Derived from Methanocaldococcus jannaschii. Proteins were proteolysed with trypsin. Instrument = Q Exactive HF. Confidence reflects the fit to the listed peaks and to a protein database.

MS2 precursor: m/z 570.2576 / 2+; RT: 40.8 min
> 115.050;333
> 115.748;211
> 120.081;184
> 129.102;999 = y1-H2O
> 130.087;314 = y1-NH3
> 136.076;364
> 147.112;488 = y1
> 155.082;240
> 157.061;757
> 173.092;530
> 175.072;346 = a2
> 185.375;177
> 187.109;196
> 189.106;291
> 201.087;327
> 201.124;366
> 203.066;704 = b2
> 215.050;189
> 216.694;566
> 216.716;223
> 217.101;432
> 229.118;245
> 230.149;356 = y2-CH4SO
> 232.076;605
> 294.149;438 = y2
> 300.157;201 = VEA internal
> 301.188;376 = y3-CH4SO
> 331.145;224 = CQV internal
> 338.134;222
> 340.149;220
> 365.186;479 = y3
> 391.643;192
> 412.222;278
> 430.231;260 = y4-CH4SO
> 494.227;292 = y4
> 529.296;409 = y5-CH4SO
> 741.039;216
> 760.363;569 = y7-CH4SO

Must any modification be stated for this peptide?
Yes. Mods: oxidation on M9.

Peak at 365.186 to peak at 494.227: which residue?
The interval measures 129.041 and matches glutamate (E), residue mass 129.043.

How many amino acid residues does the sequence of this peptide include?
It contains 10 residues.

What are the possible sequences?
SDICQVEAM[+15.9949]K
Certainty: almost certain, 99%
Next best: none found

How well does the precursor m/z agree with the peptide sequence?
m/z (calc) = 570.2572; error = +0.7 ppm.

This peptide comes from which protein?
GMP synthase [glutamine-hydrolyzing] subunit A (guaAA, Q58970), residues 142 to 151.